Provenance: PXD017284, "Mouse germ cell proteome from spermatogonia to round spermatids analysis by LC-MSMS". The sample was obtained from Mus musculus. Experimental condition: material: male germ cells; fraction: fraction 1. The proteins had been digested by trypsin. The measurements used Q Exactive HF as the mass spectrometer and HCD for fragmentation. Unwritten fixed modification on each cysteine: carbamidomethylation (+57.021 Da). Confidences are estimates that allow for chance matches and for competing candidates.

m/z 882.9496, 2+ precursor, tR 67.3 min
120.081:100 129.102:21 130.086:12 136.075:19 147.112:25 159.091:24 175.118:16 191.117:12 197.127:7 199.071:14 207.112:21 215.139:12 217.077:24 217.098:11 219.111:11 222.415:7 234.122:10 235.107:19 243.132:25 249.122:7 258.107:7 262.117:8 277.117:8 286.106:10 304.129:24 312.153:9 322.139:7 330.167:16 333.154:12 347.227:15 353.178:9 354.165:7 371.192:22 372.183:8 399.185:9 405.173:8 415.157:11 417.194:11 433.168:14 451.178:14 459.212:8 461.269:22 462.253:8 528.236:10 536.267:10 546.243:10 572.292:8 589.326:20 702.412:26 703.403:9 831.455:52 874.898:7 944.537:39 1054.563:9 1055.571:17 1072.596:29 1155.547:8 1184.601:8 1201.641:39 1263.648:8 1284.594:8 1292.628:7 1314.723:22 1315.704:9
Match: FSSELEQIELQNSIK, probability 99%
Chemical formula: C77H125N19O28
Theoretical neutral mass: 1763.8941 Da
Mass error: -5.4 ppm
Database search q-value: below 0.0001
Protein's organism: Mus musculus
Order not fixed by the main ion series: F1-S2, S13-I14
Peak labels: immonium F = 120.081, y7 = 831.455, y10 = 1201.641, y8 = 944.537, y9 = 1072.596, y6 = 702.412, EL internal = 243.132, y1 = 147.112, b3-H2O = 304.129, LEQ internal = 371.192, y11 = 1314.723, y4 = 461.269, a2 = 207.112, y1-H2O = 129.102, y5 = 589.326, b2 = 235.107, y9-NH3 = 1055.571, SEL internal = 330.167, y3 = 347.227, b4 = 451.178, b4-H2O = 433.168, EL-CO internal = 215.139, y1-NH3 = 130.086, b2-H2O = 217.098, SSEL internal = 417.194, SEL-H2O internal = 312.153, LEQ-H2O internal = 353.178, y10-NH3 = 1184.601, EQ internal = 258.107, b3 = 322.139